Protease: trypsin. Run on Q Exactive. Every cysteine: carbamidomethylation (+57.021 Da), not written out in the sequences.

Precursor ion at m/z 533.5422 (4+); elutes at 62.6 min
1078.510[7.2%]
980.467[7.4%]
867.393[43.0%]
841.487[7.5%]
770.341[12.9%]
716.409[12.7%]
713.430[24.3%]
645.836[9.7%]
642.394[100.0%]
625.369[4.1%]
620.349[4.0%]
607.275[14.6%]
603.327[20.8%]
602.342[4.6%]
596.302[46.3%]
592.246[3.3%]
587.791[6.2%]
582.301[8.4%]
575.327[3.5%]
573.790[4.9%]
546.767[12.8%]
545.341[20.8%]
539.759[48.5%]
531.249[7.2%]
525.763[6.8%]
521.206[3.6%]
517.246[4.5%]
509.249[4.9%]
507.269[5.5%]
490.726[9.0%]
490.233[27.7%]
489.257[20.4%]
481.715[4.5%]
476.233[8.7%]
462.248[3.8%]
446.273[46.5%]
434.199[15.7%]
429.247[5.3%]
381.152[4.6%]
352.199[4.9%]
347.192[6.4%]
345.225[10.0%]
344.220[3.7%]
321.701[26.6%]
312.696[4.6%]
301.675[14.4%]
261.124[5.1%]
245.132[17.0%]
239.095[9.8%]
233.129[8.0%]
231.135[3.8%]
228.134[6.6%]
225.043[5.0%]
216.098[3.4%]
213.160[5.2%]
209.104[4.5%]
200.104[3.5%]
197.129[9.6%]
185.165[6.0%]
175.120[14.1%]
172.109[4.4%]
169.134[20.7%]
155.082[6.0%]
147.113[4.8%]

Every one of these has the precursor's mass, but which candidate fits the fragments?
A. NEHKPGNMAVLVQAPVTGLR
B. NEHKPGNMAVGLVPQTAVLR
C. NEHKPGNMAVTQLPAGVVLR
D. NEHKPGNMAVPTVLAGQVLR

Answer A: NEHKPGNMAVLVQAPVTGLR. b and y ions with a match: 14 for A, 7 for B, 7 for C and 7 for D.

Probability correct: 0.99
Assignments: 155.082: internal-PG; 169.134: internal-PV-CO; 175.120: y1; 185.165: internal-VL-CO; 197.129: internal-PV; 213.160: internal-VL; 216.098: a2; 228.134: internal-VQ; 312.696: y6-H2O^2+; 321.701: y6^2+; 345.225: y3; 381.152: b3; 429.247: y4-NH3; 446.273: y4; 481.715: b9-NH3^2+; 509.249: b4; 531.249: b10-NH3^2+; 539.759: b10^2+; 545.341: y5; 587.791: b11-NH3^2+; 596.302: b11^2+; 625.369: y6-NH3; 642.394: y6; 645.836: b12^2+; 713.430: y7; 841.487: y8; 1078.510: b10
Apparently also in the isolation window: QAVAHLLPYMEAEK, charge 3, m/z 533.94; its peaks: 147.113: y1; 200.104: b2; 347.192: y3; 476.233: y4; 507.269: b5; 607.275: y5; 620.349: b6; 770.341: y6; 867.393: y7